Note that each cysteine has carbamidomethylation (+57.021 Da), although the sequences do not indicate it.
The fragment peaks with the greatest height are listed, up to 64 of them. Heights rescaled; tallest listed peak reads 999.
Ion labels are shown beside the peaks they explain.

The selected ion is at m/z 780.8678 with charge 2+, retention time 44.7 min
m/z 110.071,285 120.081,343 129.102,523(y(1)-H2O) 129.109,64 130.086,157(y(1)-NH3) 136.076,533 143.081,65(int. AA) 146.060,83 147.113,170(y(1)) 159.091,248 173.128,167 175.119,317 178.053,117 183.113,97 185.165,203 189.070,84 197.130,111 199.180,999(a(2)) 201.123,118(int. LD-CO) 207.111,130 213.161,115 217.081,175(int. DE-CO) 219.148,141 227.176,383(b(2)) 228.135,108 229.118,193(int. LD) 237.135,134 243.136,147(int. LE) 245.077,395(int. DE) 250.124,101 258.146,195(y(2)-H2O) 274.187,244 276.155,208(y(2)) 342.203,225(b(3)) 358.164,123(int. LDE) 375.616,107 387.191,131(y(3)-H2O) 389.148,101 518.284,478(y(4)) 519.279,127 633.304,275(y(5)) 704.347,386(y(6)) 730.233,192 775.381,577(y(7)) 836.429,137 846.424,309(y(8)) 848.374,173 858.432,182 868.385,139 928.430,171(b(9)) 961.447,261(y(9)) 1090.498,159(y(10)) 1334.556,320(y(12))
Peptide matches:
#1 LLDEEDAAADLEEK | firm
Calculated monoisotopic mass: 1559.7203 Da | Mass error: +0.5 ppm | Intensity explained: 60% | Bond coverage: 11 of 13 | From protein: Myosin motor domain-containing protein (RRG08_031739, A0AAE0ZF02) | Location: 872-885 | Observed mass: 1559.721 Da | Stretches of unproven order: L11-E12

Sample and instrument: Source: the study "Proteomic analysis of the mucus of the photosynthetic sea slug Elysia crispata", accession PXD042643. Biological source: Elysia crispata. The study characterises the protein composition of mucus secreted by the photosynthetic sea slug Elysia crispata. Mucus was collected from laboratory-reared adults as three pooled samples (seven animals each) to assess sampling reproducibility and annotate mucus protein functions. Proteins were digested with trypsin. Measured on Q Exactive (HCD).